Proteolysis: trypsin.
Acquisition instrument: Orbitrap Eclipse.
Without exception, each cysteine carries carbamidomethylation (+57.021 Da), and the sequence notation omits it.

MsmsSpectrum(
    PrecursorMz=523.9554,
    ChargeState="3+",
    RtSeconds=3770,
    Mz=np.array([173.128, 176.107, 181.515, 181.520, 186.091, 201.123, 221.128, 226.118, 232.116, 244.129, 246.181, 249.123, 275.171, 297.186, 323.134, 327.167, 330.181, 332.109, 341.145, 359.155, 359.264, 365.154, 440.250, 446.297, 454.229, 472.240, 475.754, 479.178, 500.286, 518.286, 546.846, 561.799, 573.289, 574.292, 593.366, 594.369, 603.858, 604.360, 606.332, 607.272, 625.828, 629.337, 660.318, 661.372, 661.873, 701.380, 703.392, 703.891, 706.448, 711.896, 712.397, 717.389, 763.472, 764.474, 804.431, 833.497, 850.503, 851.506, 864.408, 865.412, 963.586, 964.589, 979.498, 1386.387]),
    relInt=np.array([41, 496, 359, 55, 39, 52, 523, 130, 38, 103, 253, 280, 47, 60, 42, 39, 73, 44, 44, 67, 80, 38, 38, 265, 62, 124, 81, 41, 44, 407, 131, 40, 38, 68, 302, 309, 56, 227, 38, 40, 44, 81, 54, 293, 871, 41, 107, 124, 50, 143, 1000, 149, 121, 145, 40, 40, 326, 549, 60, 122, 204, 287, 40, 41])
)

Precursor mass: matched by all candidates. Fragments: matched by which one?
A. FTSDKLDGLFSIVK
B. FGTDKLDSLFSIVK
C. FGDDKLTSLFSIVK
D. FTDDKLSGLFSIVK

Candidate D. How many b and y ions match? 11 for A, 8 for B, 8 for C and 16 for D.

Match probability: 0.99
Labelled peaks: 246.181 is y2, 359.264 is y3, 446.297 is y4, 593.366 is y5, 297.186 is y5^2+, 706.448 is y6, 763.472 is y7, 850.503 is y8, 963.586 is y9, 603.858 is y11^2+, 661.372 is y12^2+, 711.896 is y13^2+, 249.123 is b2, 479.178 is b4, 607.272 is b5, 864.408 is b8, 221.128 is a2, 332.109 is int(TDD), 359.155 is int(DDK), 472.240 is int(DDKL)